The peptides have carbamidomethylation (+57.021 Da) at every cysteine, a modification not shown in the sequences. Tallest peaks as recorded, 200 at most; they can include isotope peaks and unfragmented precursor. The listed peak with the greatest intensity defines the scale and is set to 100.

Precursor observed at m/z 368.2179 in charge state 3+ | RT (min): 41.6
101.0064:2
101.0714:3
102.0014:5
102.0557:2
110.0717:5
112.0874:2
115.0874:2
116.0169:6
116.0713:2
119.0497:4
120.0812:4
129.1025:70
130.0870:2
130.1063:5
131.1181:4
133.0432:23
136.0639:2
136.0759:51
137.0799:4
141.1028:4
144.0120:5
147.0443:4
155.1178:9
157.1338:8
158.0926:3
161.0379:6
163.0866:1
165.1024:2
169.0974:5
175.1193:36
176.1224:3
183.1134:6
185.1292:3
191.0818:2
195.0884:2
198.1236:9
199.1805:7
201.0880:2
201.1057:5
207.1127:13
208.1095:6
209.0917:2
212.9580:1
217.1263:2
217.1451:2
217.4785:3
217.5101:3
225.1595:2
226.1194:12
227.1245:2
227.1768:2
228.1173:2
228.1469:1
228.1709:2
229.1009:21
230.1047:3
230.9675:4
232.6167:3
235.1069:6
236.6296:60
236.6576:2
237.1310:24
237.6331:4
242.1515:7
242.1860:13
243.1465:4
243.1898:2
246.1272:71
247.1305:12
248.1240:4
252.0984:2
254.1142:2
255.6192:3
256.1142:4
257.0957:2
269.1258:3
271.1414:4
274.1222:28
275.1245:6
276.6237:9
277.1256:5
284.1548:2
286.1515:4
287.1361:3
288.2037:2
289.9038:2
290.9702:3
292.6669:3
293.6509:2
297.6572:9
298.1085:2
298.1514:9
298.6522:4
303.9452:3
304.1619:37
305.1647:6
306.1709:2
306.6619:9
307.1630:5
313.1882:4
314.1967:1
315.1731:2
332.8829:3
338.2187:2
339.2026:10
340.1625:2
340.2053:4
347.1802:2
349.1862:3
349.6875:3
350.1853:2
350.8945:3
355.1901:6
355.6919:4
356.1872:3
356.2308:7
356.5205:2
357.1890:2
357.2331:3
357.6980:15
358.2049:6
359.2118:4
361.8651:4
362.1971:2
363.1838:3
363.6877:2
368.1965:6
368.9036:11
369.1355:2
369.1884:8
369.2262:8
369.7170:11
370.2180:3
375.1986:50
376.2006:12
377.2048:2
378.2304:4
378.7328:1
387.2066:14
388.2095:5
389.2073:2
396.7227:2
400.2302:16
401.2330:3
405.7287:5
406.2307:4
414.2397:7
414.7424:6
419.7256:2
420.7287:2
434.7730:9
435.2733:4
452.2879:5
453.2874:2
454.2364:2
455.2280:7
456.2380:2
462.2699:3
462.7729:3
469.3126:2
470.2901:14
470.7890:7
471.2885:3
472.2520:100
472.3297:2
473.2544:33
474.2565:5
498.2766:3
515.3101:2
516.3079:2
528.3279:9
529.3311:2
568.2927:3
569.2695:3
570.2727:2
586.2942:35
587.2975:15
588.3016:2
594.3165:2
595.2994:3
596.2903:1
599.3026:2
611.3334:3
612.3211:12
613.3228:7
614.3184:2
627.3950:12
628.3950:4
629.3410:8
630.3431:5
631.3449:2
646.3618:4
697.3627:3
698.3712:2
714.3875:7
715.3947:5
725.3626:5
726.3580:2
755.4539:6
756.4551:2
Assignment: YALQVKPQR
Certainty: 0.99
Modifications: none
Elemental formula: C50H83N15O13
Precursor mass error: +2.2 ppm
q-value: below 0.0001
From protein: Elongation factor-like GTPase 1 (Efl1, Q8C0D5)
Residues: 978-986
Taxon: Mus musculus
Order taken from the database: P7-Q8
Labelled peaks:
175.1193 y1
400.2302 y3
528.3279 y4
627.3950 y5
755.4539 y6
378.2304 y6 2+
434.7730 y7 2+
470.2901 y8 2+
235.1069 b2
158.0926 y1-NH3
286.1515 y2-NH3
207.1127 a2
101.0714 imm. Q
112.0874 imm. R-NH3
136.0759 imm. Y
137.0799 imm. Y isotope
176.1224 y1 isotope
378.7328 y6 2+ isotope
401.2330 y3 isotope
435.2733 y7 2+ isotope
470.7890 y8 2+ isotope
471.2885 y8 2+ 2nd isotope
529.3311 y4 isotope
628.3950 y5 isotope
756.4551 y6 isotope
Likely interfering peptide: CLIKNPAER (3+), giving b2 274.1222, y2 304.1619, y3 375.1986, b3 387.2066, y4 472.2520, y5 586.2942, b5 629.3410, y6 714.3875

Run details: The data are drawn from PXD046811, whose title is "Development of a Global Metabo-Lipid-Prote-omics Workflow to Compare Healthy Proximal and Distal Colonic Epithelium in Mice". Sample from Mus musculus. Sample conditions: genotype: wild type; health: healthy. The proteins underwent trypsin digestion. The measurements used Q Exactive HF-X as the mass spectrometer and HCD for fragmentation.